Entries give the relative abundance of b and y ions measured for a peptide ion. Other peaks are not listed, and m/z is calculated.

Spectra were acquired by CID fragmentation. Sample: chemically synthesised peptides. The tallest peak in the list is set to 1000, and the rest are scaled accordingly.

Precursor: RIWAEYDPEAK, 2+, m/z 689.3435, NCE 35
218.150, 139 <y2>
270.192, 4 <b2>
280.140, 4 <y5²⁺>
328.679, 1 <b5²⁺>
347.193, 9 <y3>
361.671, 1 <y6²⁺>
410.211, 1 <b6²⁺>
426.193, 42 <y7²⁺>
444.245, 877 <y4>
456.272, 7 <b3>
461.711, 1 <y8²⁺>
467.725, 1 <b7²⁺>
516.251, 9 <b8²⁺>
527.309, 13 <b4>
554.751, 1 <y9²⁺>
559.272, 12 <y5>
580.772, 7 <b9²⁺>
611.293, 1 <y10²⁺>
616.291, 8 <b10²⁺>
656.352, 71 <b5>
722.336, 33 <y6>
819.415, 36 <b6>
851.378, 7 <y7>
922.415, 6 <y8>
934.442, 1000 <b7>
1031.495, 8 <b8>
1108.495, 8 <y9>
1160.537, 208 <b9>
1221.579, 11 <y10>
1231.574, 74 <b10>

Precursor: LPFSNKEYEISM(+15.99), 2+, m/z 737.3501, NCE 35
211.144, 6 <b2>
253.085, 421 <y2>
344.195, 1 <b6²⁺>
358.213, 43 <b3>
366.169, 127 <y3>
408.716, 3 <b7²⁺>
445.245, 26 <b4>
458.210, 1 <y7²⁺>
490.248, 8 <b8²⁺>
495.212, 46 <y4>
515.232, 1 <y8²⁺>
554.769, 62 <b9²⁺>
558.747, 6 <y9²⁺>
559.287, 46 <b5>
611.311, 132 <b10²⁺>
632.282, 84 <y10²⁺>
654.827, 160 <b11²⁺>
658.275, 79 <y5>
680.808, 570 <y11²⁺>
687.382, 101 <b6>
787.318, 25 <y6>
816.425, 71 <b7>
915.413, 62 <y7>
979.488, 193 <b8>
1029.456, 67 <y8>
1108.531, 413 <b9>
1116.488, 154 <y9>
1221.615, 1000 <b10>
1263.556, 145 <y10>
1308.647, 248 <b11>
1360.609, 17 <y11>

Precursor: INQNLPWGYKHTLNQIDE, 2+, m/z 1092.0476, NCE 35
356.193, 39 <b3>
376.171, 3 <y3>
470.236, 126 <b4>
504.230, 57 <y4>
549.283, 54 <y9²⁺>
583.320, 159 <b5>
618.273, 35 <y5>
676.349, 3 <b11²⁺>
680.373, 12 <b6>
726.873, 24 <b12²⁺>
731.357, 26 <y6>
752.365, 19 <y12²⁺>
783.415, 38 <b13²⁺>
800.891, 25 <y13²⁺>
832.405, 84 <y7>
840.436, 89 <b14²⁺>
857.433, 29 <y14²⁺>
866.452, 48 <b7>
904.466, 287 <b15²⁺>
914.455, 56 <y15²⁺>
923.473, 26 <b8>
961.008, 430 <b16²⁺>
969.464, 211 <y8>
978.484, 62 <y16²⁺>
1018.521, 1000 <b17²⁺>
1035.506, 80 <y17²⁺>
1097.559, 57 <y9>
1214.632, 24 <b10>
1260.622, 57 <y10>
1317.643, 181 <y11>
1351.691, 17 <b11>
1452.738, 87 <b12>
1503.723, 37 <y12>
1565.822, 144 <b13>
1600.775, 649 <y13>
1679.865, 51 <b14>
1713.859, 34 <y14>
1807.924, 2 <b15>
1827.902, 16 <y15>
1955.961, 1 <y16>

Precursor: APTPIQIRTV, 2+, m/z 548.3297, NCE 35
169.097, 33 <b2>
219.134, 12 <y2>
270.145, 175 <b3>
365.235, 24 <y6²⁺>
367.198, 5 <b4>
375.235, 101 <y3>
413.761, 360 <y7²⁺>
439.266, 23 <b8²⁺>
464.285, 528 <y8²⁺>
480.282, 32 <b5>
488.319, 106 <y4>
489.790, 96 <b9²⁺>
512.811, 207 <y9²⁺>
608.340, 36 <b6>
616.378, 235 <y5>
721.424, 44 <b7>
729.462, 65 <y6>
826.515, 1000 <y7>
877.525, 23 <b8>
927.562, 198 <y8>
978.573, 3 <b9>
1024.615, 3 <y9>

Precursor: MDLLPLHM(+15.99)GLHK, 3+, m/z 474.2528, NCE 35
147.113, 3 <y1>
199.132, 8 <y3²⁺>
247.075, 141 <b2>
284.172, 4 <y2>
301.160, 1 <y5²⁺>
360.159, 118 <b3>
369.689, 41 <y6²⁺>
397.256, 3 <y3>
410.723, 18 <b7²⁺>
426.231, 14 <y7²⁺>
454.277, 7 <y4>
473.243, 1 <b4>
474.758, 11 <y8²⁺>
484.241, 2 <b8²⁺>
512.751, 1 <b9²⁺>
531.300, 227 <y9²⁺>
569.293, 1 <b10²⁺>
570.296, 1 <b5>
587.842, 540 <y10²⁺>
601.313, 19 <y5>
637.823, 36 <b11²⁺>
645.355, 1000 <y11²⁺>
683.380, 4 <b6>
738.372, 24 <y6>
820.439, 7 <b7>
851.456, 2 <y7>
948.508, 12 <y8>
1024.495, 1 <b9>
1137.579, 1 <b10>

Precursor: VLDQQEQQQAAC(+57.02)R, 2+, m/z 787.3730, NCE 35
213.160, 1 <b2>
328.187, 65 <b3>
335.150, 547 <y2>
367.174, 8 <y6²⁺>
406.187, 846 <y3>
431.203, 4 <y7²⁺>
456.245, 95 <b4>
477.224, 1000 <y4>
495.725, 10 <y8²⁺>
559.754, 68 <y9²⁺>
584.304, 260 <b5>
605.282, 810 <y5>
623.783, 308 <y10²⁺>
681.297, 678 <y11²⁺>
713.346, 286 <b6>
733.341, 802 <y6>
737.839, 146 <y12²⁺>
841.405, 302 <b7>
861.400, 771 <y7>
969.464, 380 <b8>
990.442, 935 <y8>
1097.522, 455 <b9>
1118.501, 507 <y9>
1168.559, 562 <b10>
1239.596, 423 <b11>
1246.559, 55 <y10>
1361.586, 155 <y11>
1399.627, 196 <b12>
1474.670, 1 <y12>